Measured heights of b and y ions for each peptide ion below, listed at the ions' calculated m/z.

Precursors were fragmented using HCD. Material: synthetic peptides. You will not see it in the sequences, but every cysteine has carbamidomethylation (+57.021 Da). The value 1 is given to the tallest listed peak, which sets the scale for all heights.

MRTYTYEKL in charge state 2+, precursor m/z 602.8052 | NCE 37
132.102 | 0.060 y1
260.197 | 0.390 y2
288.149 | 0.140 b2
327.157 | 0.040 b5^2
389.197 | 0.080 b3
537.258 | 0.020 b8^2
552.260 | 0.140 b4
653.308 | 0.650 b5
816.371 | 0.560 b6
945.413 | 1.000 b7
1073.508 | 0.100 b8

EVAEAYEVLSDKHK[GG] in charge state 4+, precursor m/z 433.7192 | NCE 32
131.081 | 0.020 y1^2
229.118 | 0.250 b2
261.156 | 0.280 y1
300.155 | 0.120 b3
321.172 | 0.030 y4^2
364.688 | 0.390 y5^2
398.215 | 0.540 y2
421.230 | 0.550 y6^2
429.198 | 0.140 b4
470.764 | 0.240 y7^2
500.235 | 0.150 b5
535.285 | 0.130 y8^2
616.817 | 0.100 y9^2
641.337 | 0.230 y4
652.336 | 0.140 y10^2
663.298 | 0.040 b6
716.857 | 0.030 y11^2
728.369 | 1.000 y5
841.453 | 0.510 y6
940.521 | 0.120 y7
1069.564 | 0.050 y8

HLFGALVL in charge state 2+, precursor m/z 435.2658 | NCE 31
132.102 | 0.510 y1
231.170 | 0.120 y2
251.150 | 0.410 b2
398.219 | 0.090 b3
455.240 | 0.060 b4
526.277 | 1.000 b5
639.361 | 0.830 b6
738.430 | 0.110 b7

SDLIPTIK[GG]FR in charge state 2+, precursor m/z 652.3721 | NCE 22
316.150 | 0.450 b3
429.234 | 0.270 b4
438.259 | 0.240 y6^2
494.801 | 0.040 y7^2
564.325 | 0.020 y3
778.457 | 0.020 y5
875.510 | 1.000 y6
988.594 | 0.020 y7

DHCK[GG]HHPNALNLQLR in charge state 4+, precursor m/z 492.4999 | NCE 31
175.119 | 0.170 y1
253.093 | 0.160 b2
265.176 | 0.050 y4^2
288.203 | 0.470 y2
380.830 | 0.090 b8^3
396.664 | 0.020 b5^2
404.509 | 0.180 b9^3
413.124 | 0.030 b3
416.262 | 0.630 y3
442.204 | 0.050 b10^3
465.193 | 0.090 b6^2
480.218 | 0.070 b11^3
517.913 | 0.030 b12^3
529.346 | 0.340 y4
570.741 | 0.250 b8^2
606.260 | 1.000 b9^2
643.389 | 0.570 y5
655.262 | 0.020 b4
662.802 | 0.440 b10^2
719.823 | 0.680 b11^2
776.365 | 0.190 b12^2
792.321 | 0.030 b5
929.380 | 0.080 b6

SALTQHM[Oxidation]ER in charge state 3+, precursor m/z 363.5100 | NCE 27
159.076 | 0.600 b2
175.119 | 0.200 y1
272.160 | 0.030 b3
294.632 | 0.280 y4^2
304.162 | 0.130 y2
358.661 | 0.110 y5^2
409.185 | 1.000 y6^2
451.197 | 0.300 y3
465.727 | 0.800 y7^2
501.245 | 0.180 y8^2
588.256 | 0.770 y4
716.314 | 0.310 y5
817.362 | 0.210 y6

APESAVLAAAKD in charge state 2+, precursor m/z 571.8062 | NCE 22
169.097 | 0.180 b2
262.140 | 0.130 y2
298.140 | 0.170 b3
333.177 | 0.100 y3
385.172 | 0.080 b4
404.214 | 0.130 y4
456.209 | 0.150 b5
475.251 | 0.180 y5
487.761 | 0.040 y10^2
505.287 | 0.270 b11^2
536.288 | 1.000 y11^2
555.277 | 0.150 b6
588.335 | 0.210 y6
668.361 | 0.100 b7
687.404 | 0.190 y7
739.398 | 0.090 b8
758.441 | 0.080 y8
810.436 | 0.100 b9
845.473 | 0.190 y9
881.473 | 0.170 b10
974.515 | 0.190 y10
1071.568 | 0.010 y11

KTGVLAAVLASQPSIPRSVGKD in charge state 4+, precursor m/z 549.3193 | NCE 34
134.045 | 0.060 y1
262.140 | 0.030 y2
285.684 | 0.030 b6^2
319.161 | 0.040 y3
321.203 | 0.060 b7^2
352.533 | 0.040 y10^3
370.737 | 0.060 b8^2
379.711 | 0.050 y7^2
386.240 | 0.040 b4
427.279 | 0.030 b9^2
436.253 | 0.030 y8^2
462.797 | 0.020 b10^2
479.769 | 0.030 y9^2
499.324 | 0.060 b5
528.296 | 1.000 y10^2
570.361 | 0.190 b6
592.325 | 0.030 y11^2
635.841 | 0.150 y12^2
641.398 | 0.550 b7
661.363 | 0.020 y6
671.360 | 0.250 y13^2
727.902 | 0.120 y14^2
740.466 | 0.550 b8
758.416 | 0.340 y7
853.551 | 0.100 b9
871.500 | 0.040 y8
924.588 | 0.030 b10
958.532 | 0.080 y9
1055.584 | 0.400 y10

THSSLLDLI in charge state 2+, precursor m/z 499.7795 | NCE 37
132.102 | 0.790 y1
239.114 | 1.000 b2
245.186 | 0.190 y2
326.146 | 0.260 b3
413.178 | 0.200 b4
526.262 | 0.570 b5
639.346 | 0.100 b6
754.373 | 0.780 b7

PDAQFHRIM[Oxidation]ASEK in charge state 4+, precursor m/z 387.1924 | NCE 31
147.113 | 1.000 y1
213.087 | 0.570 b2
276.155 | 0.110 y2
284.124 | 0.430 b3
363.187 | 0.340 y3
371.515 | 0.230 b9^3
412.183 | 0.360 b4
425.726 | 0.190 y7^2
426.709 | 0.300 b7^2
434.225 | 0.280 y4
445.228 | 0.090 y11^3
483.251 | 0.230 b8^2
483.570 | 0.110 y12^3
494.256 | 0.420 y8^2
556.769 | 0.270 b9^2
567.790 | 0.480 y9^2
631.819 | 0.110 y10^2
694.344 | 0.080 y6

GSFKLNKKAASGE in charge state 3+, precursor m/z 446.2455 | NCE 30
145.061 | 0.270 b2
148.060 | 1.000 y1
205.082 | 0.410 y2
292.114 | 0.080 y3
345.693 | 0.020 y7^2
363.151 | 0.010 y4
388.227 | 0.020 b7^2
402.714 | 0.020 y8^2
420.224 | 0.050 b4
452.274 | 0.060 b8^2
459.256 | 0.060 y9^2
487.793 | 0.100 b9^2
523.311 | 0.620 b10^2
533.308 | 0.160 b5
562.283 | 0.130 y6
566.827 | 0.400 b11^2
595.338 | 0.740 b12^2
596.838 | 0.680 y11^2
640.354 | 0.070 y12^2
647.351 | 0.060 b6
690.378 | 0.040 y7
775.446 | 0.030 b7
804.421 | 0.050 y8
917.505 | 0.080 y9
974.578 | 0.010 b9
1045.600 | 0.010 y10

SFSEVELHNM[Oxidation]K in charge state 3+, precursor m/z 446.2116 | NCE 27
147.113 | 0.050 y1
235.108 | 0.310 b2
273.129 | 0.030 y4^2
294.148 | 0.040 y2
322.140 | 0.020 b3
329.671 | 0.070 y5^2
394.192 | 0.060 y6^2
408.191 | 0.180 y3
443.726 | 0.360 y7^2
508.247 | 0.110 y8^2
545.250 | 0.260 y4
551.763 | 1.000 y9^2
625.298 | 0.050 y10^2
658.334 | 0.190 y5
787.377 | 0.220 y6
886.445 | 0.170 y7